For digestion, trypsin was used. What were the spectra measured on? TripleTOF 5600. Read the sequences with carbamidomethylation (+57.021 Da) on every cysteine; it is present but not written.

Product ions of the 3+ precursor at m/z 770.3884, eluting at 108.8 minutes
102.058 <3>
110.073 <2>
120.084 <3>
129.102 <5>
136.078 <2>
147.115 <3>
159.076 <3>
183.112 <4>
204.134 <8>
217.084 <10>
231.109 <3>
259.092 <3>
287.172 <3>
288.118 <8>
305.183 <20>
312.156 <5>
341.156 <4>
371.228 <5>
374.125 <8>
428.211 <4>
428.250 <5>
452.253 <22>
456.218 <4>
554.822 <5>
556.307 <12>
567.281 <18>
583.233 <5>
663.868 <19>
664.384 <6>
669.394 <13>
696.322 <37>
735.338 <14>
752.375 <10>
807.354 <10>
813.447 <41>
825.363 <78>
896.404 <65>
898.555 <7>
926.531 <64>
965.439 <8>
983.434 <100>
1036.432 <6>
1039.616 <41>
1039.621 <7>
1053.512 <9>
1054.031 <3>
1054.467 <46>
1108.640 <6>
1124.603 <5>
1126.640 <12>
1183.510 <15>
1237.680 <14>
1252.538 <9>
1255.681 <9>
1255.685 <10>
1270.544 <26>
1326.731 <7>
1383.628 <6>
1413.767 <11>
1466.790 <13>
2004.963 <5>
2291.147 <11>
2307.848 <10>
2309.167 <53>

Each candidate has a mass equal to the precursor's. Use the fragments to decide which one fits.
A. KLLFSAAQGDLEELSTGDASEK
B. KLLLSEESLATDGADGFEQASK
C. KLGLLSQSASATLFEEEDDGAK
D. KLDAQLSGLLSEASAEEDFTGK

Candidate D, KLDAQLSGLLSEASAEEDFTGK.

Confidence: 99%
Fragment annotation: 147.115 (y1 +K); 204.134 (y2 +G); 305.183 (y3 +T); 452.253 (y4 +F); 567.281 (y5 +D); 696.322 (y6 +E); 825.363 (y7 +E); 896.404 (y8 +A); 983.434 (y9 +S); 1054.467 (y10 +A); 1183.510 (y11 +E); 1270.544 (y12 +S); 1383.628 (y13 +L); 428.250 (b4); 556.307 (b5 +Q); 669.394 (b6 +L); 813.447 (b8 +SG); 926.531 (b9 +L); 1039.616 (b10 +L); 1126.640 (b11 +S); 1255.685 (b12 +E); 1326.731 (b13 +A); 663.868 (b13 2+); 1413.767 (b14 +S); 2004.963 (b19); 1053.512 (b20 2+ +T); 129.102 (y1-H2O); 287.172 (y3-H2O); 807.354 (y7-H2O); 1252.538 (y12-H2O); 1108.640 (b11-H2O); 554.822 (b11-H2O 2+); 1237.680 (b12-H2O); 1466.790 (b15-H2O); 159.076 (int AS); 217.084 (int SE); 259.092 (int EE); 288.118 (int SEA); 371.228 (int LSGL); 428.211 (int LDAQ)